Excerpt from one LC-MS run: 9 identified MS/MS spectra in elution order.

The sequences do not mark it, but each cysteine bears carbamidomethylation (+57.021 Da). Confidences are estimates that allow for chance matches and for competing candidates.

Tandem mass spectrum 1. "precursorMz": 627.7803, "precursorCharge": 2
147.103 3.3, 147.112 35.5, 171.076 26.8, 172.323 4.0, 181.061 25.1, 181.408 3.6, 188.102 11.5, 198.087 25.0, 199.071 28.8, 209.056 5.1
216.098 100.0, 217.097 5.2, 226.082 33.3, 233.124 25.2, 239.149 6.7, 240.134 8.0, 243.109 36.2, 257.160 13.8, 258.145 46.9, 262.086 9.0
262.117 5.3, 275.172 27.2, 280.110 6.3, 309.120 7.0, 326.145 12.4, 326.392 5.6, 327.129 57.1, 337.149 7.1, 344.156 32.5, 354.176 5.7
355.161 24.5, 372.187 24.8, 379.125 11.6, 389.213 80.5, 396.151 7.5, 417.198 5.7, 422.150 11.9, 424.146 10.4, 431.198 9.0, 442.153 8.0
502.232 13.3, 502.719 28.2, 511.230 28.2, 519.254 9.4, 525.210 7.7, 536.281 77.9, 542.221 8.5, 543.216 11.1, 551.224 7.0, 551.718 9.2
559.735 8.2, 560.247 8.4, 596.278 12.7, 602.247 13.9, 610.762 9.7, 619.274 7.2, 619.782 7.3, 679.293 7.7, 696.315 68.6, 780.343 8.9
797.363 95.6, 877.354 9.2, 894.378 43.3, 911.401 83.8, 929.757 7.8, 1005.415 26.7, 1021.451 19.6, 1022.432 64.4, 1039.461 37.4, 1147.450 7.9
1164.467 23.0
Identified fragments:
mz,ion
147.11,y1 +K
275.17,y2 +Q
389.21,y3 +N
536.28,y4 +F
696.32,y5 +C
797.36,y6 +T
911.40,y7 +N
1039.46,y8 +Q
216.10,b2 +TN
344.16,b3 +Q
257.16,y2-H2O
258.15,y2-NH3
372.19,y3-NH3
519.25,y4-NH3
679.29,y5-NH3
780.34,y6-NH3
894.38,y7-NH3
1021.45,y8-H2O
1022.43,y8-NH3
511.23,y8-H2O 2+
198.09,b2-H2O
199.07,b2-NH3
326.15,b3-H2O
327.13,b3-NH3
542.22,b5-NH3
188.10,a2
243.11,internal NQ
262.09,internal TC
262.12,internal FN
422.15,internal CFN
Proposed peptide: TNQNTCFNQK
ID confidence: 0.99
Not ruled out: none
Modifications: only the fixed ones
Monoisotopic mass: 1253.5459 Da
Mass error: +0.1 ppm
Species: Bdellovibrio bacteriovorus
Order taken from the database: T1-N2

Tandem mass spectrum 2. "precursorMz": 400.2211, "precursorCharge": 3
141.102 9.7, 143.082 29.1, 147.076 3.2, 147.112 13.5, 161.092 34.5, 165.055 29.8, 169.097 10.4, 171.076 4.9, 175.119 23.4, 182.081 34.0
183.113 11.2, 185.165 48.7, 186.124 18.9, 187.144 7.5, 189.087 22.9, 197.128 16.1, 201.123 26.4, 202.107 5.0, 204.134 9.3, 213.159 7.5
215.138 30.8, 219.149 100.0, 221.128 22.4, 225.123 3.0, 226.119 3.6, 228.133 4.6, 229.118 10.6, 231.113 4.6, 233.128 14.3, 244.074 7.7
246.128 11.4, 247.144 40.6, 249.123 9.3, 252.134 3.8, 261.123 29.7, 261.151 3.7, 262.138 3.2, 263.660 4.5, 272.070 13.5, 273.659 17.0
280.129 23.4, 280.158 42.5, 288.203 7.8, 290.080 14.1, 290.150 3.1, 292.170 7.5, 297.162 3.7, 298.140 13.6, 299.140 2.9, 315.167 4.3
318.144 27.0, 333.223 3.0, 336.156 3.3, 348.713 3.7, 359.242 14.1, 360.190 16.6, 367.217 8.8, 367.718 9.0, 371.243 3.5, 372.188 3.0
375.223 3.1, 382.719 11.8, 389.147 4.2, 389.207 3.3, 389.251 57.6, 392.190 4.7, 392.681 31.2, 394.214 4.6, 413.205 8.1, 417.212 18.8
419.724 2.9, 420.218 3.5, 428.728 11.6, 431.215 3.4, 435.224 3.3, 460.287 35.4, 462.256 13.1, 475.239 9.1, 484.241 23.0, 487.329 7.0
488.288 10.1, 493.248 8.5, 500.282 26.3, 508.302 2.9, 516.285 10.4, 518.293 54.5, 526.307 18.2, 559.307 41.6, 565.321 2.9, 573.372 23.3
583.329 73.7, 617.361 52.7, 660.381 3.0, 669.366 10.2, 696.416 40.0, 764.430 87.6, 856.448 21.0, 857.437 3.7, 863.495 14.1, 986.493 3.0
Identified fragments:
mz,ion
175.12,y1 +R
288.20,y2 +L
389.25,y3 +T
526.31,y4 +H
263.66,y4 2+
583.33,y5 +G
292.17,y5 2+
696.42,y6 +L
348.71,y6 2+
856.45,y7 +C
428.73,y7 2+
493.25,y8 2+ +E
213.16,b2 +LV
371.24,y3-H2O
186.12,y3-H2O 2+
508.30,y4-H2O
565.32,y5-H2O
419.72,y7-H2O 2+
420.22,y7-NH3 2+
484.24,y8-H2O 2+
185.17,a2
394.21,parent-NH3 3+
389.15,internal VEC
Proposed peptide: LVECLGHTLR as its M+1 isotope
ID confidence: 0.99
Not ruled out: none
Modifications: only the fixed ones
Monoisotopic mass: 1196.6336 Da
Species: Bdellovibrio bacteriovorus
Order taken from the database: L1-V2

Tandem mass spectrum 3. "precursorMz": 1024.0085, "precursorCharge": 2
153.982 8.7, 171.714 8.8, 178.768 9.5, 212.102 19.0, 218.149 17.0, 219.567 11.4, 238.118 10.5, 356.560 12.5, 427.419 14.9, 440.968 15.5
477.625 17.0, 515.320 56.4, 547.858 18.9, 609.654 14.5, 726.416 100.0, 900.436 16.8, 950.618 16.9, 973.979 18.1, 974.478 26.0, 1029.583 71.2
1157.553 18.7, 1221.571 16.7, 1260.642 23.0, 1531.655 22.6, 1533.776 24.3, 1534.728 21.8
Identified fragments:
mz,ion
218.15,y2 +AK
515.32,y5 +PTV
726.42,y7 +PN
1260.64,y12
1533.78,y15 +TGD
973.98,y20 2+
1157.55,b13
212.10,internal PN
974.48,y20 2+ 13C
Proposed peptide: VPTGSATGDLSGNYPNPTVAK as its M+1 isotope
ID confidence: 0.90
Not ruled out: none
Modifications: none
Monoisotopic mass: 2045.0065 Da
Species: Bdellovibrio bacteriovorus
Order taken from the database: P2-A6, T7-D9, L10-N13, P15-N16, P17-V19, A20-K21

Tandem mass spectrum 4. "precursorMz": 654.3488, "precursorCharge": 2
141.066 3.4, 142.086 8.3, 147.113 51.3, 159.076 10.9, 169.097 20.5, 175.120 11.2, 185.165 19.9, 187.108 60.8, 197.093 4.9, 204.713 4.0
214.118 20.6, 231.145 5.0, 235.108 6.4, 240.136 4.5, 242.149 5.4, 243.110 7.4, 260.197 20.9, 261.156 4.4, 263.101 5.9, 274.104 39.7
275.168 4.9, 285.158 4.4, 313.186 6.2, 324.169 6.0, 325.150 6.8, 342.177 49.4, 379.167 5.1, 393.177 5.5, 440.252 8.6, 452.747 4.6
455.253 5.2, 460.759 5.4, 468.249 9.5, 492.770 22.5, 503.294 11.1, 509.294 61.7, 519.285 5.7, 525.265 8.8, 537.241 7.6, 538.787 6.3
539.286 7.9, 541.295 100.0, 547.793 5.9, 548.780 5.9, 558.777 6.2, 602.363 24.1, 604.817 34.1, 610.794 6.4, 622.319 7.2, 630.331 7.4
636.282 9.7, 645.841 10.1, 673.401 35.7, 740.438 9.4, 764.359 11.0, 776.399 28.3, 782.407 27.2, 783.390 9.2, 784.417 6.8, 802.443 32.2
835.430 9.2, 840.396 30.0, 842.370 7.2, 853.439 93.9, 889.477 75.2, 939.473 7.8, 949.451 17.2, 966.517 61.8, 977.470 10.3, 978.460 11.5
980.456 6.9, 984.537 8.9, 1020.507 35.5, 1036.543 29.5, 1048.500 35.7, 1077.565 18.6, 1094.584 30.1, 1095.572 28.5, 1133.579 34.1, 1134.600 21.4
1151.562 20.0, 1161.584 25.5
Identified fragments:
mz,ion
147.11,y1 +K
260.20,y2 +L
782.41,y7
853.44,y8 +A
966.52,y9 +L
1094.58,y10 +Q
547.79,y10 2+
604.82,y11 2+ +N
214.12,b2 +VN
342.18,b3 +Q
764.36,b7
977.47,b9 +VN
1048.50,b10 +A
1161.58,b11 +L
835.43,y8-H2O
1077.57,y10-NH3
538.79,y10-H2O 2+
539.29,y10-NH3 2+
197.09,b2-NH3
324.17,b3-H2O
325.15,b3-NH3
1020.51,a10
645.84,parent-NH3 2+
285.16,internal VNA
313.19,internal QLA
Proposed peptide: VNQLASEVNALK plus a sodium ion in place of a proton (+21.982 Da), site not determined
ID confidence: 0.90
Not ruled out: none
Species: Bdellovibrio bacteriovorus

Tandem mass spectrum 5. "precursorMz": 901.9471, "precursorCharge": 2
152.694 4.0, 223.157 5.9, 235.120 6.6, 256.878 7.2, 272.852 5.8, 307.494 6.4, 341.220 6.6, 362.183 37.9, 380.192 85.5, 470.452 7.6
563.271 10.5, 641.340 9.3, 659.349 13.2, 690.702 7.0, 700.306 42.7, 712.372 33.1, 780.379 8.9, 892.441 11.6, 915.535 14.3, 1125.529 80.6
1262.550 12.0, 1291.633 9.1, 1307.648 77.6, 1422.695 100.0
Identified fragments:
mz,ion
712.37,y5
1125.53,y9
563.27,y9 2+
1422.70,y12 +PTV
780.38,y13 2+ +H
380.19,b3 +ELH
362.18,b3-H2O
659.35,b6-H2O
892.44,parent-H2O 2+
235.12,internal HP
Proposed peptide: ELHPTVPNSDYVQFR as its M+1 isotope
ID confidence: 0.90
Not ruled out: none
Modifications: none
Monoisotopic mass: 1800.8795 Da
Species: Bdellovibrio bacteriovorus
Order taken from the database: E1-L2, P4-V6, P7-D10, Y11-R15

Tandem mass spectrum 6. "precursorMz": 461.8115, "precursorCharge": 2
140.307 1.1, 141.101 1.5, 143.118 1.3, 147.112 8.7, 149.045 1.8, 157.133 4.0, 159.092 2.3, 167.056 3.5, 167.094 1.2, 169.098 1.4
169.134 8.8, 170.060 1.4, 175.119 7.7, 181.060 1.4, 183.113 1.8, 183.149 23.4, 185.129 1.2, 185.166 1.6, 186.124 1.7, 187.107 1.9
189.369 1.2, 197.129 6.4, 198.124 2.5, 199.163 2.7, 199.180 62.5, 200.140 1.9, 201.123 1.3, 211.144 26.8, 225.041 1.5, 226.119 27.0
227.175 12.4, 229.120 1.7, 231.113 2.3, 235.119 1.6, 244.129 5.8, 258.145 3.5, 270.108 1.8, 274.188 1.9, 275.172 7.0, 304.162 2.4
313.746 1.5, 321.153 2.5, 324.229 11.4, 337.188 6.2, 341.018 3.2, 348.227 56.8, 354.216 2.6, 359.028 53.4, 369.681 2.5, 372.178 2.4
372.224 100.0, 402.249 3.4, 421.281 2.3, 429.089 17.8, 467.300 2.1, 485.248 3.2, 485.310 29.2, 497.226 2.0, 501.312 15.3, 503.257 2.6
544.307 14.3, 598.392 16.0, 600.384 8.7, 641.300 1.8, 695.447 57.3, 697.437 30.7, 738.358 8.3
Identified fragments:
mz,ion
147.11,y1 +K
275.17,y2 +Q
372.22,y3 +P
485.31,y4 +L
598.39,y5 +L
695.45,y6 +P
348.23,y6 2+
227.18,b2 +IL
324.23,b3 +P
258.15,y2-NH3
354.22,y3-H2O
467.30,y4-H2O
199.18,a2
183.15,internal LP-CO
198.12,internal PQ-CO
211.14,internal LP
226.12,internal PQ
421.28,internal PLLP
Proposed peptide: ILPLLPQK as its M+1 isotope
ID confidence: 0.99
Not ruled out: none
Modifications: none
Monoisotopic mass: 920.6059 Da
Species: Bdellovibrio bacteriovorus
Order taken from the database: none

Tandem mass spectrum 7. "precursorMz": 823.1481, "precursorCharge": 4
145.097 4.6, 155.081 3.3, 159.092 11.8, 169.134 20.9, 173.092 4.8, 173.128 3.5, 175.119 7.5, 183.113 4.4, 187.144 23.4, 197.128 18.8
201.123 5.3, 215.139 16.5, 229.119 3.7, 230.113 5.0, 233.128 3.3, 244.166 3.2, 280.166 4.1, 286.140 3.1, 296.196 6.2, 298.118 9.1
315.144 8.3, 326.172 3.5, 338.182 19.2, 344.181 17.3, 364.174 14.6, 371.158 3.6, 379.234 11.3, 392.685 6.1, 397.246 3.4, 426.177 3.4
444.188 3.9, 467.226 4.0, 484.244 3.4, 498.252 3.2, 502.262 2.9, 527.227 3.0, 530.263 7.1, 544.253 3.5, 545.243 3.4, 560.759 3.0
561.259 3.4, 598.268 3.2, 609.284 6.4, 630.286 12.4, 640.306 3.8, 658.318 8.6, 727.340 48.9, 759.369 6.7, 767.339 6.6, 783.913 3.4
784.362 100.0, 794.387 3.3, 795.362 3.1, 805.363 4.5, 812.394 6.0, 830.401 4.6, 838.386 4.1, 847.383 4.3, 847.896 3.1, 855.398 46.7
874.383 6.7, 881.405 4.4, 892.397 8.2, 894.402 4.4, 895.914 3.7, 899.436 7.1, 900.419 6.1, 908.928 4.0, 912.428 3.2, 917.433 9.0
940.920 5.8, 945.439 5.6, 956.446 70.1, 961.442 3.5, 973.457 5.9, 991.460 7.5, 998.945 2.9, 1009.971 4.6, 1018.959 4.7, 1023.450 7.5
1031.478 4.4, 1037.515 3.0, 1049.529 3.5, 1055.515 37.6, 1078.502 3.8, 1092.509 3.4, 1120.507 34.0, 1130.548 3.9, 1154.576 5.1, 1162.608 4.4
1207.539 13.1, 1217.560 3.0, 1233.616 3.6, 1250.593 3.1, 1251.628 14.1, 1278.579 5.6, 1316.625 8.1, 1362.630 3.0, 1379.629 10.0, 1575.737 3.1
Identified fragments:
mz,ion
175.12,y1 +R
338.18,y2 +Y
467.23,y3 +E
630.29,y4 +Y
727.34,y5 +P
364.17,y5 2+
784.36,y6 +G
392.69,y6 2+
855.40,y7 +A
956.45,y8 +T
1055.52,y9 +V
1154.58,y10 +V
1251.63,y11 +P
215.14,b2 +TL
344.18,b3 +E
530.26,b4 +W
658.32,b5 +Q
759.37,b6 +T
830.40,b7 +A
917.43,b8 +S
767.34,y6-NH3
1233.62,y11-H2O
1031.48,y18-H2O 2+
197.13,b2-H2O
326.17,b3-H2O
640.31,b5-H2O
812.39,b7-H2O
895.91,b16-H2O 2+
945.44,b17-H2O 2+
1009.97,b18-H2O 2+
187.14,a2
502.26,a4
145.10,internal TA-CO
155.08,internal GP
173.09,internal TA
173.13,internal VT-CO
183.11,internal VT-H2O
201.12,internal VT
229.12,internal VE
230.11,internal QT
296.20,internal PVV
315.14,internal WQ
397.25,internal PVVT
426.18,internal EWQ-H2O
444.19,internal EWQ
544.25,internal PPPHD
159.09,immonium W
Proposed peptide: TLEWQTASPPPHDNFSVEPVVTAGPYEYR as its M+2 isotope
ID confidence: 0.98
Not ruled out: none
Modifications: none
Monoisotopic mass: 3286.5571 Da
Species: Bdellovibrio bacteriovorus
Order taken from the database: T1-L2, P9-E18

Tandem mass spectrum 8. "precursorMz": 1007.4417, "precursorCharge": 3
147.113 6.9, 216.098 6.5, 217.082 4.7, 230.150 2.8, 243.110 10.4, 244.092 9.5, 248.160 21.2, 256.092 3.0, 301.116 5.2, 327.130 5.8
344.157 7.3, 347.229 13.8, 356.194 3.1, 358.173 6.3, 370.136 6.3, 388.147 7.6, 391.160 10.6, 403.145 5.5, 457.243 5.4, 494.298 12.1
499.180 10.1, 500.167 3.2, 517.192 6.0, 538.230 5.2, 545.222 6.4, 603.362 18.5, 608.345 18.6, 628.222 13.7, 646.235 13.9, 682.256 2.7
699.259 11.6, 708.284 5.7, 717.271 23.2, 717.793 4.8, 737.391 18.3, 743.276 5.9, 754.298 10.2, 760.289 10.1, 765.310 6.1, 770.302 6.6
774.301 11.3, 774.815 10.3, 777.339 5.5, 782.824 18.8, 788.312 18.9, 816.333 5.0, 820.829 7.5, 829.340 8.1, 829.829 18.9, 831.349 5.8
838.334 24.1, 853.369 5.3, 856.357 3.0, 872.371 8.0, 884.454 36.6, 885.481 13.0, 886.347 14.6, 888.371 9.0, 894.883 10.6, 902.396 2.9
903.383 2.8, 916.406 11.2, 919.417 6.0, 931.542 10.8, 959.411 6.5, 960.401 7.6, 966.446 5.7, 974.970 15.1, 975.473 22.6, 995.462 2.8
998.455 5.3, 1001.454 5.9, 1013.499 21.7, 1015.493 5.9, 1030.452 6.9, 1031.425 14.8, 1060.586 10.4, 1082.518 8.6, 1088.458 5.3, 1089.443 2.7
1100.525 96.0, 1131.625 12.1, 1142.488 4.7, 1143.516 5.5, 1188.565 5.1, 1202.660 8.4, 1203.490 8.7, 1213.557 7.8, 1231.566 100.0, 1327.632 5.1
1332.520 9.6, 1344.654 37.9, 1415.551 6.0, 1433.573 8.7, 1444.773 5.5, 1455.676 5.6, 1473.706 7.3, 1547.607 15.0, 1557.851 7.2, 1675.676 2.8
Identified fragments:
mz,ion
147.11,y1 +K
248.16,y2 +T
347.23,y3 +V
494.30,y4 +F
608.35,y5 +N
737.39,y6 +E
884.45,y7 +F
1013.50,y8 +E
1100.53,y9 +S
1231.57,y10 +M
1344.65,y11 +L
966.45,y16 2+
244.09,b3 +AGD
301.12,b4 +G
388.15,b5 +S
517.19,b6 +E
646.24,b7 +E
717.27,b8 +A
788.31,b9 +A
916.41,b10 +K
1031.43,b11 +N[Deamidated]
1088.46,b12 +G
1203.49,b13 +D
1332.52,b14 +E
1433.57,b15 +T
1547.61,b16 +N
774.30,b16 2+
1675.68,b17 +Q
838.33,b17 2+
894.88,b18 2+ +L
960.40,b19 2+ +M
230.15,y2-H2O
1082.52,y9-H2O
1213.56,y10-H2O
1327.63,y11-NH3
1455.68,y12-NH3
1143.52,y20-NH3 2+
370.14,b5-H2O
499.18,b6-H2O
628.22,b7-H2O
699.26,b8-H2O
770.30,b9-H2O
1415.55,b15-H2O
708.28,b15-H2O 2+
765.31,b16-H2O 2+
829.34,b17-H2O 2+
829.83,b17-NH3 2+
216.10,a3
217.08,internal SE
243.11,internal NQ
344.16,internal TNQ
356.19,internal NQL
391.16,internal FEN
403.15,internal GSEE
457.24,internal TNQL
538.23,internal FENF
Proposed peptide: AGDGSEEAAKN[Deamidated]GDETNQLMSEFENFVTK as its M+1 isotope
ID confidence: 0.90
Not ruled out: none
Modifications: deamidation on N11
Monoisotopic mass: 3018.3037 Da
Species: Bdellovibrio bacteriovorus
Order taken from the database: A1-D3

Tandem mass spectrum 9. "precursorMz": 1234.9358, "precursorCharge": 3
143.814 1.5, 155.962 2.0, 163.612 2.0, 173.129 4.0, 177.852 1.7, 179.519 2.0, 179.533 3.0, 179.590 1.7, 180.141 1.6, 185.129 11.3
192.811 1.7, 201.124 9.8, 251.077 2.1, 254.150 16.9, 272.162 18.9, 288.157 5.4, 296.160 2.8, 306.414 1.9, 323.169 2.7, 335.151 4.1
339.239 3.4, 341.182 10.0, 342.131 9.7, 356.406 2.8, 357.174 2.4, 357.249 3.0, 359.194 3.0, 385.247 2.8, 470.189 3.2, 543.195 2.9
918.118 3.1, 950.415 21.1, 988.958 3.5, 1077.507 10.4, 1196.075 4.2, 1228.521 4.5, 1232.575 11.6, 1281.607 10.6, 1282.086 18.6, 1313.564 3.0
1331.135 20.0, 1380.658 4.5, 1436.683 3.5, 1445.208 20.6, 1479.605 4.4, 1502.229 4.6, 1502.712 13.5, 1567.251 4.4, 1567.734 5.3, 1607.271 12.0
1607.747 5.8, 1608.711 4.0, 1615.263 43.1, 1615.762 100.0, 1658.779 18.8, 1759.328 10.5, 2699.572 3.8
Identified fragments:
mz,ion
335.15,y2 +CR
950.42,y7
1228.52,y9 +YD
988.96,y15 2+
1281.61,y20 2+
1331.14,y21 2+ +V
1380.66,y22 2+ +V
1502.23,y24 2+ +DQ
1615.26,y26 2+ +PE
1658.78,y27 2+ +S
185.13,b2 +IA
272.16,b3 +S
385.25,b4 +L
254.15,b3-H2O
357.25,a4
288.16,internal SLS
342.13,internal PED
359.19,internal ASLS
470.19,internal PEDQ
1615.76,y26 2+ 13C
Proposed peptide: IASLSPEDQVVVMQNLRQTLSYYDQMLNECR as its M+2 isotope
ID confidence: 0.85
Not ruled out: none
Modifications: only the fixed ones
Monoisotopic mass: 3699.7695 Da
Species: Bdellovibrio bacteriovorus
Order taken from the database: I1-A2, P6-E7, D8-Q9, V12-L16, R17-Y22, Y23-D24, Q25-E29, C30-R31

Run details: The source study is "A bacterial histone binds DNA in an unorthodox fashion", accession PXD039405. Recorded for this sample: organism: Bdellovibrio bacteriovorus; material: cells; extract: whole cell extract; method: Q Exactive, HCD, 120 min gradient. The enzyme used for digestion was trypsin. Fragmentation by HCD.